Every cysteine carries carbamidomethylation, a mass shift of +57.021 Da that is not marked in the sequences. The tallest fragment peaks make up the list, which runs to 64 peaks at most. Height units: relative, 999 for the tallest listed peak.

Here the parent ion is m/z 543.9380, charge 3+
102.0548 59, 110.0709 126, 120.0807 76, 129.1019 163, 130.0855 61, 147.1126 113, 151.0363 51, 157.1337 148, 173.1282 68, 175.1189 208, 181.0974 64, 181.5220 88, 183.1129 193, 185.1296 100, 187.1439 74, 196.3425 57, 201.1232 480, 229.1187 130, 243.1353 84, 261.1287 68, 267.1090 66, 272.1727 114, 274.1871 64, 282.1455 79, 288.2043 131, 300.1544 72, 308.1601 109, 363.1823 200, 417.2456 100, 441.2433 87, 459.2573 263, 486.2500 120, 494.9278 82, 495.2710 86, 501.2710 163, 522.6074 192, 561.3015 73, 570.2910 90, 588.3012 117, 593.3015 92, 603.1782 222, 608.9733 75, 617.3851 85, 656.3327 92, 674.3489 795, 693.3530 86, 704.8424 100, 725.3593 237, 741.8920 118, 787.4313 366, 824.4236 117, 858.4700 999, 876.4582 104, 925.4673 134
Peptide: M[+15.9949]PSIM[+15.9949]LTVHEPNTK 0.99
Modified residues: oxidation on M1 and oxidation on M5
Elemental formula: C69H116N18O23S2
Calculated mass: 1628.7902 Da
Cleavages seen: 9 of 13
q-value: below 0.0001
Protein: SAG-related sequence SRS44 (SRS44, S8EZL1)
Location: 1440-1453
Protein's organism: Toxoplasma gondii
Precursor neutral mass: 1628.792 Da
Residues whose order the peaks leave open: S3-I4, M5-L6, P11-T13
Peak identities: imm(E) (102.0548), imm(H) (110.0709), y1-H2O (129.1019), y1-NH3 (130.0855), y1 (147.1126), b2-CH4SO (181.0974), y6²⁺ (363.1823), y4-H2O (441.2433), y4 (459.2573), y13³⁺ (494.9278), parent-CH4SO³⁺ (522.6074), y10-CH4SO²⁺ (561.3015), y5-H2O (570.2910), y5 (588.3012), y10²⁺ (593.3015), y12²⁺ (693.3530), y6 (725.3593), y13²⁺ (741.8920), y7 (824.4236), y8 (925.4673)

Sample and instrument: The sample is from Toxoplasma gondii ME49. Recorded for this sample: strain: ME49; extract: in-gel tryptic digest. Enzymatic digestion was performed using trypsin. The mass spectrometer was Orbitrap Eclipse.